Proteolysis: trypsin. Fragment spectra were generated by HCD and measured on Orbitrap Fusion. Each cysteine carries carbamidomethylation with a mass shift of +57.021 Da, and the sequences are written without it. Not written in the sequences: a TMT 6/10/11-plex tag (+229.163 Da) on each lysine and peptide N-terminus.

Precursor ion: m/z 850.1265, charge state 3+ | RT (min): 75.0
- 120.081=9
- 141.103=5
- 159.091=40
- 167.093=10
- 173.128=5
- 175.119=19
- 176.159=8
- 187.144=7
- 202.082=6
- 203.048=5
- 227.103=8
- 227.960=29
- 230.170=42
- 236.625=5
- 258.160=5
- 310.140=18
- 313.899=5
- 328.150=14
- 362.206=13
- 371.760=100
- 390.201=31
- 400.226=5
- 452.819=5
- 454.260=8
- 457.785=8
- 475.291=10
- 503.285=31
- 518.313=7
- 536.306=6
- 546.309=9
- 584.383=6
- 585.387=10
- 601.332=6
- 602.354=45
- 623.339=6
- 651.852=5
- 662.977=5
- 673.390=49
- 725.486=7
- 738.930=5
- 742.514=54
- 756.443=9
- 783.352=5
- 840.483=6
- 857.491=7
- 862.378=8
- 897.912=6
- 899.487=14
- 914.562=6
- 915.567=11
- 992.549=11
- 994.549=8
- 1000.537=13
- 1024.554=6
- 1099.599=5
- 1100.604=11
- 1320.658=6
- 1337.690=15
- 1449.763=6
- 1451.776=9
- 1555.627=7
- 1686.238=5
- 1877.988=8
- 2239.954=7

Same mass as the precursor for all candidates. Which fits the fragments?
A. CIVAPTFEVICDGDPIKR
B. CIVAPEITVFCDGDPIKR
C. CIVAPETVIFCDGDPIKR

Result: C, CIVAPETVIFCDGDPIKR.

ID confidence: 99%
Annotation: immonium F = 120.081 | y1 = 175.119 | int(PE) = 227.103 | intact tag = 230.170 | int(PET-H2O) = 310.140 | int(PET) = 328.150 | a1 = 362.206 | y4^2 = 371.760 | b1 = 390.201 | y6^2 = 457.785 | a2 = 475.291 | b2 = 503.285 | b3 = 602.354 | b4 = 673.390 | y4-NH3 = 725.486 | y4 = 742.514 | b6 = 899.487 | y6 = 914.562 | b7 = 1000.537 | b8 = 1099.599 | y10 = 1449.763